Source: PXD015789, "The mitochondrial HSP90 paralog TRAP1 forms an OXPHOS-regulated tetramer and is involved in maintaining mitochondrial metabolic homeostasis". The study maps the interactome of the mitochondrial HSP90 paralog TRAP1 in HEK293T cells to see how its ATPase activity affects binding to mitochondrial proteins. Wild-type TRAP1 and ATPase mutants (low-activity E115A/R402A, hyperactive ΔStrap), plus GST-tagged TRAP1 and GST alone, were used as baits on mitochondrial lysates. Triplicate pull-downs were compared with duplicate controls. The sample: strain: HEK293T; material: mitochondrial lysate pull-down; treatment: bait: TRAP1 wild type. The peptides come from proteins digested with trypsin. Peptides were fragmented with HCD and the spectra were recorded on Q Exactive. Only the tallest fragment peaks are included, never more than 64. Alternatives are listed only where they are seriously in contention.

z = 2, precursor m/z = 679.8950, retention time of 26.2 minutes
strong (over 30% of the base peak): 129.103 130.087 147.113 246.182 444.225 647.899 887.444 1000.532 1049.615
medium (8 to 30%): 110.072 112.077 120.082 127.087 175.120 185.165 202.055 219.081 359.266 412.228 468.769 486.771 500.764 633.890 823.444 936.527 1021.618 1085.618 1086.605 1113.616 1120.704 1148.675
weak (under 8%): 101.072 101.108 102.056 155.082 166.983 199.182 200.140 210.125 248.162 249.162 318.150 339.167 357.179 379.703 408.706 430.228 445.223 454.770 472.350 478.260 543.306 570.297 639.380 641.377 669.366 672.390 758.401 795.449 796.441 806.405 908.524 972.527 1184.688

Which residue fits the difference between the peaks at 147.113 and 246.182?
Difference 99.069, in line with valine (V) (residue mass 99.068).

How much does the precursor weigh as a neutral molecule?
In daltons, 1357.775, from (m/z − 1.00728) × 2.

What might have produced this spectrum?
AM[Oxidation]VGRLNELLVK (confidence 99%)

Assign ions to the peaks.
101.108 [K immonium]; 102.056 [E immonium]; 129.103 [y1-H2O]; 130.087 [y1-NH3]; 147.113 [y1]; 155.082 [b2-CH4SO]; 219.081 [b2]; 246.182 [y2]; 318.150 [b3]; 339.167 [int(LNE-H2O)]; 357.179 [int(LNE)]; 359.266 [y3]; 379.703 [b7²⁺]; 444.225 [b8²⁺]; 472.350 [y4]; 500.764 [b9²⁺]; 647.899 [parent-CH4SO²⁺]; 758.401 [b7]; 823.444 [b8-CH4SO]; 887.444 [b8]; 936.527 [b9-CH4SO]; 972.527 [a9]; 1000.532 [b9]; 1049.615 [b10-CH4SO]; 1085.618 [a10]; 1113.616 [b10]

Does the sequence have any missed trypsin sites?
The sequence shows 1: after R5.

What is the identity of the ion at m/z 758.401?
Ion b7 is the peak at m/z 758.401: the first 7 residues (AMVGRLN), charge 1+.

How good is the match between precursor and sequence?
Against the calculated m/z of 679.8949, the error is +0.2 ppm.

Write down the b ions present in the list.
b2, b3, b7, b8, b9 and b10.